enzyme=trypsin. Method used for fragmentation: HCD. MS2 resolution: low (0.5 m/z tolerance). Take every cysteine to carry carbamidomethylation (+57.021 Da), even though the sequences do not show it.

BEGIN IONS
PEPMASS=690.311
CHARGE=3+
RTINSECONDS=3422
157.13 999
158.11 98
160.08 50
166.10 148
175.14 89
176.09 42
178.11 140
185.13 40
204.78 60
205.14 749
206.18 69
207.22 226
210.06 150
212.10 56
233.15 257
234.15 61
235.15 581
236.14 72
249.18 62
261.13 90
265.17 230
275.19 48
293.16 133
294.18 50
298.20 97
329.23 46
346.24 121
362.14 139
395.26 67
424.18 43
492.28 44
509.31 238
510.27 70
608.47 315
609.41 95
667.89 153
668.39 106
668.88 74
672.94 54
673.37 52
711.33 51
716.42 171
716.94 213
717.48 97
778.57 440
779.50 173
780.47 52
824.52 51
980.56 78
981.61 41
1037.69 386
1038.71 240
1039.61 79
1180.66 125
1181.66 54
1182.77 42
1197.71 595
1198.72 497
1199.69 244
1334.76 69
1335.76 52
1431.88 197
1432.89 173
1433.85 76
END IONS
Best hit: TMEYLPHCGSDGIVYGNR [weak] or TMEYIPHCGSDGIVYGNR [weak]
Leucine and isoleucine cannot be told apart here.
Neutral mass: 2067.911 Da
Peaks accounted for (top candidate): 175.14 is y1, 346.24 is y3, 509.31 is y4, 608.47 is y5, 778.57 is y7, 980.56 is y9, 1037.69 is y10, 1197.71 is y11, 1334.76 is y12, 667.89 is y12²⁺, 1431.88 is y13, 716.42 is y13²⁺, 233.15 is b2, 362.14 is b3, 157.13 is y1-H2O, 329.23 is y3-NH3, 492.28 is y4-NH3, 1180.66 is y11-NH3, 205.14 is a2, 510.27 is y4+i, 609.41 is y5+i, 779.50 is y7+i, 981.61 is y9+i, 1038.71 is y10+i, 1181.66 is y11-NH3+i, 1198.72 is y11+i, 1335.76 is y12+i, 1432.89 is y13+i